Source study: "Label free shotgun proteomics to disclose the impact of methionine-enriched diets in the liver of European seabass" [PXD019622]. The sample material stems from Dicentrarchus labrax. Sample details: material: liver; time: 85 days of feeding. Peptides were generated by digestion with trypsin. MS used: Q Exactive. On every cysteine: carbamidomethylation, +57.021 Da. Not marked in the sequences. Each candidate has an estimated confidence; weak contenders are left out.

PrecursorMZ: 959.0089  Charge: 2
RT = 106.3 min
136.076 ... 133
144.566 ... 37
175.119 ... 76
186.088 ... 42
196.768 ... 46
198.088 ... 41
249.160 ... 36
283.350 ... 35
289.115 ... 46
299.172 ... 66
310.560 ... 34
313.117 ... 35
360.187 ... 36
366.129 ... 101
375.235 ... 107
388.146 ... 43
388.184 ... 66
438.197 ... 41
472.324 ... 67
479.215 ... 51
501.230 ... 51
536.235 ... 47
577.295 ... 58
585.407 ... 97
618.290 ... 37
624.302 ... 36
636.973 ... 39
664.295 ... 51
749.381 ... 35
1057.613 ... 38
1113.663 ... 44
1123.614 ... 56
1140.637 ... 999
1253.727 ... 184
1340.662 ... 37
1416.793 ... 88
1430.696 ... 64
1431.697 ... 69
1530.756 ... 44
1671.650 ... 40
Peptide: LGQSDYLPSQQDILLAR
Confidence: 0.90
Mods: none | Matched intensity: 65% | Bonds covered: 7 of 16 | Protein match: Guanine nucleotide binding protein (G protein), alpha 13b (gna13b, A0A8C4F886) | Position in protein: 185-201 | Protein's organism: Dicentrarchus labrax | Precursor neutral mass: 1916.003 Da | Stretches of unproven order: L1-Q3, S4-D5, P8-D12, L14-A16
Fragment assignments: imm(Y) = 136.08, y1+ = 175.12, int. GQ = 186.09, b3+ = 299.17, int. SDY = 366.13, int. GQSD = 388.15, y4+ = 472.32, int. SDYL = 479.22, b5+ = 501.23, y5+ = 585.41, b6+ = 664.30, y10-NH3+ = 1123.61, y10+ = 1140.64, y11+ = 1253.73, y12+ = 1416.79